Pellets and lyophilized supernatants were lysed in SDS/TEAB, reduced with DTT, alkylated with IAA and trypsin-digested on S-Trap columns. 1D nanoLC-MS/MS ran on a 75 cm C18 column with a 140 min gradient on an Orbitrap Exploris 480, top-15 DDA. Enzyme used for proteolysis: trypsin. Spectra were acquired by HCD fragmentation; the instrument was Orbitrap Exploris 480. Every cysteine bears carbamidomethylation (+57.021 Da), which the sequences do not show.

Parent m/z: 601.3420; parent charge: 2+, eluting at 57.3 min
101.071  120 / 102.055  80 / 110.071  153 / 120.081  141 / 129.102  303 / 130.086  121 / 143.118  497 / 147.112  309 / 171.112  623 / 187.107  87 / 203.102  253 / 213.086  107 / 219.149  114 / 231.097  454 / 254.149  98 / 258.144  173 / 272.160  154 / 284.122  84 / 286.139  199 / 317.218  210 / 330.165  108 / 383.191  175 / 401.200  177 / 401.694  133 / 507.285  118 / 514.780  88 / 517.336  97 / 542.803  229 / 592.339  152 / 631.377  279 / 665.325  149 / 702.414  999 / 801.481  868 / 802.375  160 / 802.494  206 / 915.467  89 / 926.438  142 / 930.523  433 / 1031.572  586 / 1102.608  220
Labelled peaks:
mz,ion
147.112,y(1)
317.218,y(3)
517.336,y(5)
631.377,y(6)
702.414,y(7)
801.481,y(8)
930.523,y(9)
1031.572,y(10)
1102.608,y(11)
171.112,b(2)
272.160,b(3)
401.200,b(4)
129.102,y(1)-H2O
130.086,y(1)-NH3
507.285,y(10)-H2O(2+)
542.803,y(11)-H2O(2+)
254.149,b(3)-H2O
383.191,b(4)-H2O
143.118,a(2)
592.339,prec-H2O(2+)
203.102,TE-CO internal
213.086,TE-H2O internal
231.097,TE internal
258.144,SIG internal
330.165,TEV internal
102.055,immonium E
Candidate: VATEVANSIGLK
Chance of being right: 99%
Calculated monoisotopic mass: 1200.6714 Da | Explained intensity: 81% | Bonds covered: 9 of 11 | From protein: Ribosomal RNA small subunit methyltransferase G (rsmG, A0A6N2SKT6) | Position in protein: 102-113 | Precursor neutral mass: 1200.669 Da